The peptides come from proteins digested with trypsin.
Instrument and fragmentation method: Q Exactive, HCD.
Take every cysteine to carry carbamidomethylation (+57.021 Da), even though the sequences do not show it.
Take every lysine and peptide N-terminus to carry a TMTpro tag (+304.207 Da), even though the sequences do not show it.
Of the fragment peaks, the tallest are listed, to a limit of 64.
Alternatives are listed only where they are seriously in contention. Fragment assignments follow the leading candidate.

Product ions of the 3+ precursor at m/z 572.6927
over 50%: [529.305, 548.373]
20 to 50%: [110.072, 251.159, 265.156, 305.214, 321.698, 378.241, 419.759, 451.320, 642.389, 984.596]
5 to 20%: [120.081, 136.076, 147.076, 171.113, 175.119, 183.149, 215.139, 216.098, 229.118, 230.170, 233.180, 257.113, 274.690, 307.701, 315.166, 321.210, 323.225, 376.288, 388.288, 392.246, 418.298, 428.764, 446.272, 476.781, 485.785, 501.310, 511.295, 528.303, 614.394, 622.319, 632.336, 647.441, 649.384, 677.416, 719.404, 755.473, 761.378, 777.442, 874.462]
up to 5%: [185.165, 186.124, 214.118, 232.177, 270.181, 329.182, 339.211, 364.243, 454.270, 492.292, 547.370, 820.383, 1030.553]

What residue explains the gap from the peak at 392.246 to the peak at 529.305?
Delta = 137.059; match: histidine (H) (residue mass 137.059).

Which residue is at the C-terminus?
Lysine [K].

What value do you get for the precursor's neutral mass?
The neutral mass is 1715.056 Da, from (m/z − 1.00728) × 3.

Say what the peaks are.
451.320 (y1); 548.373 (y2); 274.690 (y2^2+); 647.441 (y3); 392.246 (b1); 529.305 (b2); 265.156 (b2^2+); 642.389 (b3); 321.698 (b3^2+); 755.473 (b4); 378.241 (b4^2+); 428.764 (b5^2+); 485.785 (b6^2+); 511.295 (b2-18); 419.759 (b5-18^2+); 476.781 (b6-18^2+); 501.310 (a2); 614.394 (a3); 186.124 (internal NV-28); 214.118 (internal NV); 215.139 (internal LT); 216.098 (internal TN); 315.166 (internal TNV); 329.182 (internal LTN); 110.072 (immonium H); 305.214 (tag ion)

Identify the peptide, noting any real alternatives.
SHILTNVVPK (near certain, 99%)